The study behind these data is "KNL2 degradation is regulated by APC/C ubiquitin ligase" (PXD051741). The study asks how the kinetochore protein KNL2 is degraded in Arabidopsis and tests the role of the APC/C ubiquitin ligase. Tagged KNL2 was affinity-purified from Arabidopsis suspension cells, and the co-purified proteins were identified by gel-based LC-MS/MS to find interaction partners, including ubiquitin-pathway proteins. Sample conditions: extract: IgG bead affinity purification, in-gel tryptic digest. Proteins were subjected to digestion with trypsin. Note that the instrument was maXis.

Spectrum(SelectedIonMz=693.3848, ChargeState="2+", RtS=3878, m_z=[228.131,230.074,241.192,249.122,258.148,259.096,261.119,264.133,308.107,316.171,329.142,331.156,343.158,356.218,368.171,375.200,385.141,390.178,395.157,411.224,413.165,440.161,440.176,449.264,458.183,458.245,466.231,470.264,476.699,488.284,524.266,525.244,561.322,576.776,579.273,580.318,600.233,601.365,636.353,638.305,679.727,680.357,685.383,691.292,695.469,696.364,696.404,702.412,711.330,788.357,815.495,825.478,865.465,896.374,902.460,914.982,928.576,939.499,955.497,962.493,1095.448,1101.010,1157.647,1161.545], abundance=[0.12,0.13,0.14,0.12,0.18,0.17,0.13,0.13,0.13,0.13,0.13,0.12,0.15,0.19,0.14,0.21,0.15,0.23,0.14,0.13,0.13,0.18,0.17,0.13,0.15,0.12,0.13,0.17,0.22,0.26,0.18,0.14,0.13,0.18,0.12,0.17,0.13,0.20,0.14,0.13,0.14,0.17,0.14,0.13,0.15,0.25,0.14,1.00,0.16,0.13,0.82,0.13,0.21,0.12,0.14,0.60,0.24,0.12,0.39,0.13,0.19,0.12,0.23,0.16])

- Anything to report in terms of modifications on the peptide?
  No.

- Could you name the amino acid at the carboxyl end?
  R, arginine.

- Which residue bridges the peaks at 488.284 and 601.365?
  Delta = 113.081; match: leucine or isoleucine (L/I) (residue mass 113.084).

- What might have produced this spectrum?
  - EVDNLLTLLAER [0.99]

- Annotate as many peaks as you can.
  y3 = 375.200, y4 = 488.284, y5 = 601.365, y6 = 702.412, y7 = 815.495, y8 = 928.576, y10 = 1157.647, b4 = 458.183, y4-H2O = 470.264, y6-NH3 = 685.383, b4-H2O = 440.176, internal VDN = 329.142, internal DNL = 343.158